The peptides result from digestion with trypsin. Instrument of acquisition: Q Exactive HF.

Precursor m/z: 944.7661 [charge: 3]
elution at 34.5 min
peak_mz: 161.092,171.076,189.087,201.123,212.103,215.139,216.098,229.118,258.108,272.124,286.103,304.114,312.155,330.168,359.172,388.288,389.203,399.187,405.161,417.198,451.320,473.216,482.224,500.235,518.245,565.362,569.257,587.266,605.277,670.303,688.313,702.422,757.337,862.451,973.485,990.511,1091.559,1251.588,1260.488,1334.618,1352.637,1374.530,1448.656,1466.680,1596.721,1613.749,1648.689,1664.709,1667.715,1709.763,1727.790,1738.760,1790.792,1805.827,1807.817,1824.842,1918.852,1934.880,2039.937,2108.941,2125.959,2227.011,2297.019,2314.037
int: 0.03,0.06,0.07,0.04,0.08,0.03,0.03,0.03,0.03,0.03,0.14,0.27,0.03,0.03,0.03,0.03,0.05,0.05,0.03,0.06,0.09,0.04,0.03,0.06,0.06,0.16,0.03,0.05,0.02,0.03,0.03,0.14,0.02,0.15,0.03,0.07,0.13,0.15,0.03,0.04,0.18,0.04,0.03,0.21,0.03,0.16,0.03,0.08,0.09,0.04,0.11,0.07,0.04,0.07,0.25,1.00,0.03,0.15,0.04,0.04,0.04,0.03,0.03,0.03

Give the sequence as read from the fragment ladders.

Charge 3+ and m/z 944.7661 put the neutral mass of the precursor at 2831.276 Da.

y fragments, read from the C-terminus, starting with one water and one proton (19.018):
y1 451.320: +432.302 = K(+304.21)
y2 565.362: +114.042 = N
y3 702.422: +137.060 = H
y4 862.451: +160.029 = C(+57.02)
y5 990.511: +128.060 = Q
y6 1091.559: +101.048 = T
y7 1251.588: +160.029 = C(+57.02)
y8 1352.637: +101.049 = T
y9 1466.680: +114.043 = N
y10 1613.749: +147.069 = F
y11 1727.790: +114.041 = N
y12 1824.842: +97.052 = P
y14 2039.937: +215.095 = a gap, perhaps N + T, or Q + S
What is left from the last y ion to MH+: 792.35 = an open gap

b ladder (N-terminus first), start = proton (1.007):
b2 189.087: +188.080 = a gap, perhaps G + M, or S + T
b3 304.114: +115.027 = D
b4 417.198: +113.084 = L/I
b5 518.245: +101.047 = T
b6 605.277: +87.032 = S

b 605.277 plus y 2039.937 differs from the neutral mass plus two protons by 188.08 = a gap, perhaps G + M, or S + T

So far the sequence reads [gap 188.080]DLTS[gap 188.08][gap 215.095]PNFNTC[Carbamidomethyl]TQC[Carbamidomethyl]HNK[TMTpro], with masses in place of the unread parts. I and L are not distinguished.

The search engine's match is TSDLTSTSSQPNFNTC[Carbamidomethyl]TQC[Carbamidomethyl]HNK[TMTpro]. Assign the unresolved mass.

Gap 188.080 -> TS (188.080)
Gap 188.08 -> TS (188.080)
Gap 215.095 -> SQ (215.091)
Total: 2831.278 Da calculated, 2831.276 Da from the precursor.

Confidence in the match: 0.99
Labelled peaks: 161.092 is a2 | 171.076 is b2-H2O | 189.087 is b2 | 201.123 is DL-CO internal | 212.103 is PN internal | 215.139 is LT internal | 216.098 is SQ internal | 229.118 is DL internal | 286.103 is b3-H2O | 304.114 is b3 | 312.155 is DLT-H2O internal | 330.168 is DLT internal | 359.172 is PNF internal | 389.203 is a4 | 399.187 is b4-H2O | 417.198 is b4 | 451.320 is y1 | 473.216 is PNFN internal | 500.235 is b5-H2O | 518.245 is b5 | 565.362 is y2 | 587.266 is b6-H2O | 605.277 is b6 | 688.313 is b7-H2O | 702.422 is y3 | 862.451 is y4 | 973.485 is y5-NH3 | 990.511 is y5 | 1091.559 is y6 | 1251.588 is y7 | 1334.618 is y8-H2O | 1352.637 is y8 | 1448.656 is y9-H2O | 1466.680 is y9 | 1596.721 is y10-NH3 | 1613.749 is y10 | 1727.790 is y11 | 1807.817 is y12-NH3 | 1824.842 is y12 | 1934.880 is y13-H2O | 2039.937 is y14 | 2108.941 is y15-H2O | 2297.019 is y17-H2O